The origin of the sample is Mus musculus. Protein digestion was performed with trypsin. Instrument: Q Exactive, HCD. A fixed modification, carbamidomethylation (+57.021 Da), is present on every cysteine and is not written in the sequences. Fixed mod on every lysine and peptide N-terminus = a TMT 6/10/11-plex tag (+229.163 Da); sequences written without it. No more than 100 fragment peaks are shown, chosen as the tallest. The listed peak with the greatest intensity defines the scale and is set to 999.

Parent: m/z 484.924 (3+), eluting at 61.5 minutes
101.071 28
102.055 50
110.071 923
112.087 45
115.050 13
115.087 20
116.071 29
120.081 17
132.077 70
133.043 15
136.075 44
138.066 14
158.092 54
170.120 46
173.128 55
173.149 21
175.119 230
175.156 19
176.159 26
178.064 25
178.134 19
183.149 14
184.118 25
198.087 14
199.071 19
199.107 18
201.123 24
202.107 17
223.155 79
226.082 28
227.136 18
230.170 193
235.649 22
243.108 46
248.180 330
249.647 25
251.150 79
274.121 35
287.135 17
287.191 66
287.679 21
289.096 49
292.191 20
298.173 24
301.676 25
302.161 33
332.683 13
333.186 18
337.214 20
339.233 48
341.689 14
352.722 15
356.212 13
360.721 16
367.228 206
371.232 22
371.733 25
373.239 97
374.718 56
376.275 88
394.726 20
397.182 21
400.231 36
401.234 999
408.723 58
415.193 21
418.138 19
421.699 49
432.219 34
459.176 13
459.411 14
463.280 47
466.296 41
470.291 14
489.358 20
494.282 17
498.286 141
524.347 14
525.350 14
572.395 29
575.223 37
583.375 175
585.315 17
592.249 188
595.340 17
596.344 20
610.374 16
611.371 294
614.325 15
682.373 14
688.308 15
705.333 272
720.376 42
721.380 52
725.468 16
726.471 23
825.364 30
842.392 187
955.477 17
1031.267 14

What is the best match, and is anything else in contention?
GNPLHLCQER (near certain, 99%)

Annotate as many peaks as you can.
175.119 y(1)+; 432.219 y(3)+; 592.249 y(4)+; 705.333 y(5)+; 842.392 y(6)+; 421.699 y(6)++; 955.477 y(7)+; 287.191 b(1)+; 401.234 b(2)+; 498.286 b(3)+; 611.371 b(4)+; 374.718 b(5)++; 158.092 y(1)-NH3+; 287.135 y(2)-NH3+; 415.193 y(3)-NH3+; 575.223 y(4)-NH3+; 688.308 y(5)-NH3+; 825.364 y(6)-NH3+; 373.239 a(2)+; 470.291 a(3)+; 583.375 a(4)+; 223.155 int. LH-CO; 251.150 int. LH; 274.121 int. LC; 289.096 int. CQ; 418.138 int. CQE; 101.071 immonium Q; 102.055 immonium E; 110.071 immonium H; 112.087 immonium R-NH3; 133.043 immonium C(cam); 230.170 intact tag

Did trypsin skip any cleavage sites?
Missed sites: 0.